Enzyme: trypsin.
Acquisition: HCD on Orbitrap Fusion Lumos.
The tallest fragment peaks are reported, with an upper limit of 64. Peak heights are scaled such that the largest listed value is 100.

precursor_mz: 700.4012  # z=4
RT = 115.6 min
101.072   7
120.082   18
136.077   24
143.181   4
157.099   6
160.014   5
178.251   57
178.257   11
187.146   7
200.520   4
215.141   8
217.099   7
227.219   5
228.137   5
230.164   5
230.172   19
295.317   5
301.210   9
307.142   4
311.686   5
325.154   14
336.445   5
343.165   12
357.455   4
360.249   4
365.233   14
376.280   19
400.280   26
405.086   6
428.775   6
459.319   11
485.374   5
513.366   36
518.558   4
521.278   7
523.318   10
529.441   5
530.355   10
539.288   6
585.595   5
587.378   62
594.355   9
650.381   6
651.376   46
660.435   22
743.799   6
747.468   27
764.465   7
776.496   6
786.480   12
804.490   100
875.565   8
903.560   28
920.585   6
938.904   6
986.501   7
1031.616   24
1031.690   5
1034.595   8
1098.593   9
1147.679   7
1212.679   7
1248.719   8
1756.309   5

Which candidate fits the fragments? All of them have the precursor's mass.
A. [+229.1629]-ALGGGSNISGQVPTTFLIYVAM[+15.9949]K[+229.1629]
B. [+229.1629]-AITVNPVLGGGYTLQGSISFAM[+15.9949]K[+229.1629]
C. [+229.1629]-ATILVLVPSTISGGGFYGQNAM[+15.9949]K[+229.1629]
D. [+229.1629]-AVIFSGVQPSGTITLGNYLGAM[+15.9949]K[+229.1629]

D

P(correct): 0.99
Labelled peaks:
imm(Q) 101.07
imm(F) 120.08
imm(Y) 136.08
int GV 157.10
int TI-CO 187.15
int TI 215.14
int VQ 228.14
tag ion 230.17
b1 301.21
int PSGT 343.17
y1 376.28
b2 400.28
y2-CH4SO 459.32
a3 485.37
b3 513.37
y2 523.32
y3-CH4SO 530.36
y4-CH4SO 587.38
y3 594.36
y4 651.38
b4 660.44
b5 747.47
y5 764.47
a6 776.50
b6-H2O 786.48
b6 804.49
a7 875.57
b7 903.56
b8 1031.62
y8-CH4SO 1034.60
y8 1098.59
y9-CH4SO 1147.68